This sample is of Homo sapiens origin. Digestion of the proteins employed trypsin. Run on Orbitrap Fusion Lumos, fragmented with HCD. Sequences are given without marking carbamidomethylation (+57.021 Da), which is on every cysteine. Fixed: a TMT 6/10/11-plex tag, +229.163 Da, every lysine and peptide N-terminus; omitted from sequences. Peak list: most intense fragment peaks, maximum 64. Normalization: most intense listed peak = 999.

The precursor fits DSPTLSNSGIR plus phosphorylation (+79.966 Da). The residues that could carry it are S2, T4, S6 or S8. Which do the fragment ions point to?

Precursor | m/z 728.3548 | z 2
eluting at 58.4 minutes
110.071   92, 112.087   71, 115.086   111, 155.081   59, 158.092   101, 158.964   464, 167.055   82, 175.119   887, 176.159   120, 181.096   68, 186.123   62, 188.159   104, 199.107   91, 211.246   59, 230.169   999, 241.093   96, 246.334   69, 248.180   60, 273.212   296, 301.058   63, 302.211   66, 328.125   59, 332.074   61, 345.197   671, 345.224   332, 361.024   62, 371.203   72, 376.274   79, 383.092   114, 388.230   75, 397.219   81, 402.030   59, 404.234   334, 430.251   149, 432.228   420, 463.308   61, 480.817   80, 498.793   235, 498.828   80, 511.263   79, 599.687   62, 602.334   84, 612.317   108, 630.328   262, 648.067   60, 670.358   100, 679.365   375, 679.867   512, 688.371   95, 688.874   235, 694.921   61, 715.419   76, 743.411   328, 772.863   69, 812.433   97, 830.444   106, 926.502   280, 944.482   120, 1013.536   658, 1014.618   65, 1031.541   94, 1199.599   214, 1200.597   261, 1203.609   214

The site turns out to be S8: DSPTLSNS[Phospho]GIR. Placement on S8 fits b6 at 830.444 and b7 at 944.482; placement on S6 does not. For b4 at 630.328, b5 at 743.411 and b7 at 944.482, S8 gives a match and placement on T4 gives none. S8 accounts for b2 at 432.228, b4 at 630.328 and b5 at 743.411, which S2 cannot do.

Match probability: 0.95
Assigned peaks:
ion	m/z
y1	175.119
y3	345.224
b1	345.197
b2	432.228
b4	630.328
b5	743.411
b6	830.444
b7	944.482
y1-NH3	158.092
y9-H3PO4	926.502
y10-H3PO4	1013.536
b4-H2O	612.317
b6-H2O	812.433
a2	404.234
a4	602.334
a5	715.419
p-H3PO4^2+	679.365
int(PT-H2O)	181.096
int(PT)	199.107
immonium R-NH3	112.087
whole tag	230.169
p-H3PO4^2+ M+1	679.867